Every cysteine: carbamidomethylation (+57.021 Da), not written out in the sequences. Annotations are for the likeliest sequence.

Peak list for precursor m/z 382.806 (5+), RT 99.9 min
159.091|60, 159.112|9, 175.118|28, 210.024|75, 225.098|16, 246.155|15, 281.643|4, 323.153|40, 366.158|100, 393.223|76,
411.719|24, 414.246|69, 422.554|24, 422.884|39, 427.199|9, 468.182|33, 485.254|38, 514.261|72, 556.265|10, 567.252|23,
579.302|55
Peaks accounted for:
mz,ion
175.118,y1
246.155,y2
414.246,y4
411.719,y7^2
485.254,y8^2
514.261,b4
579.302,b15^3
556.265,int(FHRD)
Peptide matches:
#1 LREDIQSVFHRDPAAR (prob. 0.90)
Molecular formula: C82H132N28O25 | Monoisotopic mass: 1908.9918 Da | Matched intensity: 38%

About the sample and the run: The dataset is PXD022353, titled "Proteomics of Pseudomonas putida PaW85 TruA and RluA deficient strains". Sample: Pseudomonas putida KT2440. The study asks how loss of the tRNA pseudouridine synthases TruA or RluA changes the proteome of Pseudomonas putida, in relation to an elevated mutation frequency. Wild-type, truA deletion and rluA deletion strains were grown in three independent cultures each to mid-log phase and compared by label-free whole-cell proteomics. Conditions of this sample: strain: PaW85 (KT2440 isogenic); material: whole cells; genotype: wild type; medium: M9 glucose + casamino acids; time: mid-log phase. Enzymatic digestion was performed using trypsin. Source instrument: LTQ Orbitrap XL.